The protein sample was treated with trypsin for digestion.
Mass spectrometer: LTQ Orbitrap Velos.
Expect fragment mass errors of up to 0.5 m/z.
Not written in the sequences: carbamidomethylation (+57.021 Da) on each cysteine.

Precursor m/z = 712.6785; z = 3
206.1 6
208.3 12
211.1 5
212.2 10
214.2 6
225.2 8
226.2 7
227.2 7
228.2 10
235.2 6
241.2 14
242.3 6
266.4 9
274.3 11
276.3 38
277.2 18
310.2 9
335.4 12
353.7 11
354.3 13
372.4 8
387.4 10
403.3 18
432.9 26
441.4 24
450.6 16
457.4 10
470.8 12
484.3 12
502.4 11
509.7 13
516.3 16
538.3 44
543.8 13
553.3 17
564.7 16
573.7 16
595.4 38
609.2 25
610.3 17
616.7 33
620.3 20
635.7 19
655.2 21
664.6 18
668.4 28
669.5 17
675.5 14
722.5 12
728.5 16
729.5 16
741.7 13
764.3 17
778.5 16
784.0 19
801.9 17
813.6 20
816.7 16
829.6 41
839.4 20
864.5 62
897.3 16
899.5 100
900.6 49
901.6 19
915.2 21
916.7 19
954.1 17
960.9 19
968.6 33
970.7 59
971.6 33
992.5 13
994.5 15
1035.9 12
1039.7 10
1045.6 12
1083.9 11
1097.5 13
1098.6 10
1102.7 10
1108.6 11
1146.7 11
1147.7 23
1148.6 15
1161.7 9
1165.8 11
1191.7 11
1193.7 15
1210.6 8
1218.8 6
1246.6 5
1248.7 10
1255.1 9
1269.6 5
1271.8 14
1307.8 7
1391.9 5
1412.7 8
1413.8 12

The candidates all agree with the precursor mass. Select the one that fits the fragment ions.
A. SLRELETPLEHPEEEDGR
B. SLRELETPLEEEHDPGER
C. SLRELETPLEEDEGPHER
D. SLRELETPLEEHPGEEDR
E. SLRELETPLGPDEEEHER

Answer: C
Matched b and y ion counts: 8 for A, 11 for B, 14 for C, 10 for D and 12 for E.

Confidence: 99%
What each peak is: 441.4 is y_3, 538.3 is y_4, 595.4 is y_5, 728.5 is b_6, 829.6 is b_7, 839.4 is y_7, 968.6 is y_8 or y_16++, 1039.7 is b_9, 1097.5 is y_9, 1098.6 is y_9 M+1, 1210.6 is y_10, 1307.8 is y_11, 1391.9 is y_12-NH3, 1412.7 is b_12